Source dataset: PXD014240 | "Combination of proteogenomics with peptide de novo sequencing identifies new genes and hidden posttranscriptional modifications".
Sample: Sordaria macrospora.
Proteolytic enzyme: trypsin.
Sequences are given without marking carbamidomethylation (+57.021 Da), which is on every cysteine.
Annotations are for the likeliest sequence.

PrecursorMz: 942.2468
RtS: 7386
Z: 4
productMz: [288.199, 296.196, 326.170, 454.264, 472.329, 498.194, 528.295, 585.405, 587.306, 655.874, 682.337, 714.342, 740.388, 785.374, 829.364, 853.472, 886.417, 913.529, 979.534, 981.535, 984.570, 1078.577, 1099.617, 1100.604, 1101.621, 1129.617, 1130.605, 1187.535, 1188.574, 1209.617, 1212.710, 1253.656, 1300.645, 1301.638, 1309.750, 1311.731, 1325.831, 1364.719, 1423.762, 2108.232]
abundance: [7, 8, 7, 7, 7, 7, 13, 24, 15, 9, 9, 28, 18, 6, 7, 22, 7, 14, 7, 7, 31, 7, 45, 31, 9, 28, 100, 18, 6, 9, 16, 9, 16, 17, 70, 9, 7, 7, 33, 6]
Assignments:
  288.199 y2 +IR
  472.329 y4 +AI
  585.405 y5 +L
  913.529 y8 +DNV
  984.570 y9 +A
  1099.617 y10 +D
  1212.710 y11 +I
  1309.750 y12 +P
  1423.762 y13 +N
  587.306 b6
  886.417 b9 +PSD
  1187.535 b12 +PFG
  1300.645 b13 +L
  454.264 b5-H2O
  296.196 int PVV
  326.170 int LDP
  1301.638 b13 isotope
Top hit: GTVTLDPSDPFGLPVVQYNTLQNPIDADNVLAIIR
Assignment confidence: probable, 90%
Modifications: none
Elemental formula: C169H269N43O54
Theoretical neutral mass: 3764.9625 Da
Precursor mass error: -1.2 ppm
Share of listed intensity explained: 49%
Bonds covered: 13 of 34
Precursor neutral mass: 3764.958 Da
Order taken from the database: G1-D6, P7-D9, P10-G12, P14-Q22, D28-V30, A32-I33, I34-R35